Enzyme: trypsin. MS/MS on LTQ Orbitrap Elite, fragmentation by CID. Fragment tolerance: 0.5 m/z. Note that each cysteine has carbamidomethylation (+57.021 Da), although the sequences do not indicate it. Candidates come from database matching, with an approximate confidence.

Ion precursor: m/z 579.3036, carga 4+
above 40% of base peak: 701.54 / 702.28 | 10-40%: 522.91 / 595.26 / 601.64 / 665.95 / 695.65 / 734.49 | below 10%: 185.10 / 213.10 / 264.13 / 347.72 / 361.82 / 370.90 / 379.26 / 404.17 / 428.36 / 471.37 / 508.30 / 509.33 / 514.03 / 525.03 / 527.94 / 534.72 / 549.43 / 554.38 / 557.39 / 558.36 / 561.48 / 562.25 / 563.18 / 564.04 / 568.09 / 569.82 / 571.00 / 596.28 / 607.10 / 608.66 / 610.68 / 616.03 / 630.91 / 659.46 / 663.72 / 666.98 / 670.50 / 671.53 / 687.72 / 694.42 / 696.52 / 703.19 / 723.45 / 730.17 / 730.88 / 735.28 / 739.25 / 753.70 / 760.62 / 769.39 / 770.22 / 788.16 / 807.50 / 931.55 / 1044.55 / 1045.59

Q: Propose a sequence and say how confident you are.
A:
* LVNREQDEEFIFALLNHAR - 0.99

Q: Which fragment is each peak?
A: 701.54 is y17^3 | 595.26 is b5-NH3 | 601.64 is y10^2 | 734.49 is y18^3 | 665.95 is y11^2 | 471.37 is y8^2 | 527.94 is y9^2 | 557.39 is b9^2 | 213.10 is b2 | 630.91 is b10^2 | 596.28 is b5-NH3 13C

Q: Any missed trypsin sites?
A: It contains 1, located after R4.